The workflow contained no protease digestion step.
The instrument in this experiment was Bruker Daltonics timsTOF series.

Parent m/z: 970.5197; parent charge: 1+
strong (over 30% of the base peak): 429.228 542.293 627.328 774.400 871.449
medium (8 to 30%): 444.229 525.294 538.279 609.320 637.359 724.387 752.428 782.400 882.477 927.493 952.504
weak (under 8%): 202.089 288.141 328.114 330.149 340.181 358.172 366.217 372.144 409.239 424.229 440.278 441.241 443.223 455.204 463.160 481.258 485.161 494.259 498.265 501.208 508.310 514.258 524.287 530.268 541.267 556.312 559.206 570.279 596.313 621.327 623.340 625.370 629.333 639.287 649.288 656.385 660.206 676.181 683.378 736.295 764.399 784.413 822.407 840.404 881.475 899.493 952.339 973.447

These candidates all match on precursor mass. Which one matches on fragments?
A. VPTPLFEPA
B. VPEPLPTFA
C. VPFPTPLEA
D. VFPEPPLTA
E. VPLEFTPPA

C fits best. Looking at matched b and y ions, we get 5 for A, 3 for B, 9 for C, 5 for D and 4 for E.

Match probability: 99%
Ions assigned:
ion	m/z
int PLE	340.18
int PTPL	409.24
y_4	429.23
b_4	441.24
int PFPT	443.22
b_5-H2O	524.29
y_5	530.27
int PTPLE	538.28
b_5	542.29
y_6-H2O	609.32
b_6-H2O	621.33
y_6	627.33
b_7	752.43
y_7	774.40
y_8	871.45
b_8	881.48
prec-H2O	952.50